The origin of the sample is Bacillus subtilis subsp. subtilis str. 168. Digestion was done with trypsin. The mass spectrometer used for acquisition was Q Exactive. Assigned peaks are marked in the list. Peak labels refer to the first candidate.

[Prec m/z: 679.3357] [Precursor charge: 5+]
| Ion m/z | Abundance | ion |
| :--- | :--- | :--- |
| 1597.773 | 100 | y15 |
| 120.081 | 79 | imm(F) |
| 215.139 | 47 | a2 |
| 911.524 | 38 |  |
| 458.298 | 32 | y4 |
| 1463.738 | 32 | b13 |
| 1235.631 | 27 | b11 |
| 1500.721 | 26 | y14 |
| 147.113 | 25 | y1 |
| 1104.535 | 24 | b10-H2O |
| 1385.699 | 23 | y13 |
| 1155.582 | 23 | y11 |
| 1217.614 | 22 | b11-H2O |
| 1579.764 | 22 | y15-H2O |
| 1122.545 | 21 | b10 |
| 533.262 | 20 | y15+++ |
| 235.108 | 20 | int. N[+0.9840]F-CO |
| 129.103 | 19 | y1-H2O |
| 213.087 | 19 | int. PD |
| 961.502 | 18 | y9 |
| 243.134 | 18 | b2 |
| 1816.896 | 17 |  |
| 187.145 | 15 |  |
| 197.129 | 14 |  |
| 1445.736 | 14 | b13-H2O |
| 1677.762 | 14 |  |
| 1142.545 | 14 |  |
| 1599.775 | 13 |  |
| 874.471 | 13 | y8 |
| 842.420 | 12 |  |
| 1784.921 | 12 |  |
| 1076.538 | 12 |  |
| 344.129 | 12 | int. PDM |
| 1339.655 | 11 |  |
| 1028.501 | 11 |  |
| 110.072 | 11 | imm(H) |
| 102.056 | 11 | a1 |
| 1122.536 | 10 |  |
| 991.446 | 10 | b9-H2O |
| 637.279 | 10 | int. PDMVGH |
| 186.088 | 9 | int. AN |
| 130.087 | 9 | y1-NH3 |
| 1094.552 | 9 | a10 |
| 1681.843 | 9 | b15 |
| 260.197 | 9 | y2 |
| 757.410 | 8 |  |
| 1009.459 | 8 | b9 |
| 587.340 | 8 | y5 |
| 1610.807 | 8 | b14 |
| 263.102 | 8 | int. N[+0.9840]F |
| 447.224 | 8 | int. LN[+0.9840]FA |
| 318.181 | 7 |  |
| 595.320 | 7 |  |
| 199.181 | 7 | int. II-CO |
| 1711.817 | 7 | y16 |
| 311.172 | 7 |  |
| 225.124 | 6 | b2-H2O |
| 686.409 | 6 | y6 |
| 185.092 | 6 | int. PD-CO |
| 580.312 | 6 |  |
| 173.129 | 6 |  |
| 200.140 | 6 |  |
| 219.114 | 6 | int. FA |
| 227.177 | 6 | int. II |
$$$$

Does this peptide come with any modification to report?
Yes. Reportable: deamidation on N13.

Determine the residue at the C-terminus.
Lysine, K.

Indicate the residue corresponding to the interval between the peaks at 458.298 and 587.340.
The two peaks differ by 129.042; this matches glutamate (E), residue mass 129.043.

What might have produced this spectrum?
EIEADKHDAIILN[+0.9840]FANPDMVGHSGMVEPTIK
Est. probability: 95%

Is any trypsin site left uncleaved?
The enzyme failed to cut after K6, giving a count of 1.